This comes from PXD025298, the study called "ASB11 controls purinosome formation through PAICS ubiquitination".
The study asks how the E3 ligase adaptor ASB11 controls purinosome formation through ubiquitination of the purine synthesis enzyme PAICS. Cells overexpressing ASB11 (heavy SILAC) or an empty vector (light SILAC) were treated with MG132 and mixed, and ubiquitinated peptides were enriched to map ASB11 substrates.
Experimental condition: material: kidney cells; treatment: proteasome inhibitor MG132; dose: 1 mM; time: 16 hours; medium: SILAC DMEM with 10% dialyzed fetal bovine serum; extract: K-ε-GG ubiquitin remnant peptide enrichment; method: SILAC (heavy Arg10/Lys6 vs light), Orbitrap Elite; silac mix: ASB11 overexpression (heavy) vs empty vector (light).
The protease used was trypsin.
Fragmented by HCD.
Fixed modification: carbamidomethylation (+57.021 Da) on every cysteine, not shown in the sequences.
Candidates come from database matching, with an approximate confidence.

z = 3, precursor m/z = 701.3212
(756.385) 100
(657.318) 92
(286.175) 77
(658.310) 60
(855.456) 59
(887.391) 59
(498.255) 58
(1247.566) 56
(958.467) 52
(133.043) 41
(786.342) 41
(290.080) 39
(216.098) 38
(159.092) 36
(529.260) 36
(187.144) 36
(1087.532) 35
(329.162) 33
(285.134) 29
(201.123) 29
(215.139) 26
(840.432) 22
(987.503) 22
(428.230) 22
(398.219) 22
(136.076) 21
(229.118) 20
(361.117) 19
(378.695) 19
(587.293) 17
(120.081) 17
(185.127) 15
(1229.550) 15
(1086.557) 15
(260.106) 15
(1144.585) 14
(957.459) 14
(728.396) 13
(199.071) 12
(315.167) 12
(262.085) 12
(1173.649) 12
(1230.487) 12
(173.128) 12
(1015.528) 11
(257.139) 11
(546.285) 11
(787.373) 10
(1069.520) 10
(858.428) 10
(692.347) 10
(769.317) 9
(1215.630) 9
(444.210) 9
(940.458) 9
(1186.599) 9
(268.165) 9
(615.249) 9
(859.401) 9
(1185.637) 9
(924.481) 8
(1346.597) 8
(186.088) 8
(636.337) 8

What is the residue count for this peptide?
17 residues in total.

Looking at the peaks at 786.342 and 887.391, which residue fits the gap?
The spacing of 101.049 matches threonine (T), whose residue mass is 101.048.

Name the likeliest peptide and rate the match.
* HFIMQVVCEATQCPDTR(+10), firm

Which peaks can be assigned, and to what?
120.08: imm. F, 133.04: imm. C(cam), 185.13: y1, 257.14: a2, 260.11: int MQ, 262.09: int CE-CO, 268.17: y2-H2O, 285.13: b2, 286.18: y2, 290.08: int CE, 329.16: b5++, 361.12: int CEA, 378.70: b6++, 398.22: b3, 428.23: b7++, 498.26: y4, 529.26: b4, 615.25: y10-H2O++, 657.32: b5, 728.40: a6, 756.39: b6, 769.32: y6-NH3, 786.34: y6, 855.46: b7, 887.39: y7

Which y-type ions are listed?
y1, y2, y4, y6 and y7.

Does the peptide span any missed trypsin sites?
Zero.

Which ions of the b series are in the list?
b2, b3, b4, b5, b6 and b7.

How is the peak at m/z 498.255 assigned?
m/z 498.255 is labelled y4, which refers to the last 4 residues (PDTR), charge 1+.